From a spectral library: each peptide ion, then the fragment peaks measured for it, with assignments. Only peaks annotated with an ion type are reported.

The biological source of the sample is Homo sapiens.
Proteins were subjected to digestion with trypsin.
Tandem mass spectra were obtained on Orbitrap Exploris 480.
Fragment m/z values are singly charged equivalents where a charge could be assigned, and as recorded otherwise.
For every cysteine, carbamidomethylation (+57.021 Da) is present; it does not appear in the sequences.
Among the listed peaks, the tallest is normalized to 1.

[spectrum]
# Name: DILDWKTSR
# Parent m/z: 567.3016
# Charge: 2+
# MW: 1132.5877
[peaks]
112.087[0.010] = R-NH3 immonium
158.093[0.012] = y(1)-NH3
159.092[0.103] = W immonium
175.119[0.092] = y(1)
201.123[1.000] = a(2)
229.118[0.414] = b(2)
262.151[0.040] = y(2)
274.118[0.022] = internal DW-CO
302.113[0.010] = internal DW
315.182[0.030] = internal WK
342.203[0.038] = b(3)
363.199[0.180] = y(3)
457.230[0.057] = b(4)
474.267[0.014] = y(4)-NH3
491.294[0.229] = y(4)
558.296[0.011] = p-H2O++
660.347[0.064] = y(5)-NH3
677.373[0.804] = y(5)
774.392[0.035] = y(6)-H2O
775.377[0.043] = y(6)-NH3
792.400[0.844] = y(6)
887.474[0.040] = y(7)-H2O
905.485[0.991] = y(7)
1018.568[0.058] = y(8)
1133.595[0.305] = p
Certainty: 99%